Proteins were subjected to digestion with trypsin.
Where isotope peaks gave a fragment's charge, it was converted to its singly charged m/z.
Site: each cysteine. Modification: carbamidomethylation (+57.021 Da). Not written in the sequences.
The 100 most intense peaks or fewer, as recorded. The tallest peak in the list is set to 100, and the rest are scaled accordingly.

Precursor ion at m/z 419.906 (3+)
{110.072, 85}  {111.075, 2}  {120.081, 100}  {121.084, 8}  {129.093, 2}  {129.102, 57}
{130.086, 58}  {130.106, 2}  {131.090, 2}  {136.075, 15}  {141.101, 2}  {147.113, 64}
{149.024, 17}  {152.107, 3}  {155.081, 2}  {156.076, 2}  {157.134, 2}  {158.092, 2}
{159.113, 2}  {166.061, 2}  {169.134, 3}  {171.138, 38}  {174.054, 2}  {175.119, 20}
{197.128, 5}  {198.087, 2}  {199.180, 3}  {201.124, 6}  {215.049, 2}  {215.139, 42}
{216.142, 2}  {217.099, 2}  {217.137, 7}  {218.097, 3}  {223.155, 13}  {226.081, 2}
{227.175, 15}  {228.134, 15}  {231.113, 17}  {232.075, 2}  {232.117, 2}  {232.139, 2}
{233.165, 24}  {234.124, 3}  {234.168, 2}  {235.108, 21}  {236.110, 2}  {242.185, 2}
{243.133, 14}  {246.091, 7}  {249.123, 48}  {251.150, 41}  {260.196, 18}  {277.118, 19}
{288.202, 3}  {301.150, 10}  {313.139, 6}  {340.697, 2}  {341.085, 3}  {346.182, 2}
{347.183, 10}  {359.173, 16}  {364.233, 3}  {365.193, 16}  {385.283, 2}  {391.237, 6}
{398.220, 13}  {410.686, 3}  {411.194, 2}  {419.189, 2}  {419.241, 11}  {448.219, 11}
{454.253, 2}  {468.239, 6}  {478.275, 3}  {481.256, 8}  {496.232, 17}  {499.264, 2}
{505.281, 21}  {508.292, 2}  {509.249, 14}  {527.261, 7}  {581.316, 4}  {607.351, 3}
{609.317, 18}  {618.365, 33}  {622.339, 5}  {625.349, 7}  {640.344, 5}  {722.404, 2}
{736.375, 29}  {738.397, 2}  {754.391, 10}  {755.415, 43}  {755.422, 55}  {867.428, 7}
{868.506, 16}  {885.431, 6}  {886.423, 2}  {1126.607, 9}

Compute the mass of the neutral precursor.
Neutral mass = 3 × (m/z − 1.00728) = 1256.696 Da.

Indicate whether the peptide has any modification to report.
No, none.

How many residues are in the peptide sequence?
10 residues in total.

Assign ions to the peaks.
y(1) 147.113
y(2) 260.196
y(3) 391.237
y(4) 505.281
y(5) 618.365
y(6) 755.422
y(7) 868.506
y(8)++ 508.292
b(2) 243.133
b(5) 640.344
y(1)-H2O 129.102
y(1)-NH3 130.086
y(2)-H2O 242.185
y(6)-NH3 738.397
y(9)-H2O 1126.607
b(5)-H2O 622.339
a(2) 215.139
NM-CO internal 218.097
LH-CO internal 223.155
LN internal 228.134
NM internal 246.091
EF-CO internal 249.123
LH internal 251.150
EF internal 277.118
LNM internal 359.173
LHL internal 364.233
HLN internal 365.193
FLH internal 398.220
LHLN internal 478.275
HLNM internal 496.232
EFLH internal 527.261
immonium H 110.072
immonium F 120.081
immonium H iso1 111.075
immonium F iso1 121.084
y(1)-H2O iso1 130.106
y(1)-NH3 iso1 131.090
a(2) iso1 216.142

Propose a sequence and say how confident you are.
IEFLHLNMLK
Assignment confidence: very strong

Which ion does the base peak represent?
You are looking at immonium F at m/z 120.081, which corresponds to the immonium ion of phenylalanine.

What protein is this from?
SFRICE_009759 (SFRICE_009759, A0A2H1VL97, Spodoptera frugiperda), residues 70 to 79 (shared; other genes: 1).

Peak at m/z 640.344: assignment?
The m/z 640.344 peak is b(5), meaning the first 5 residues (IEFLH), charge 1+.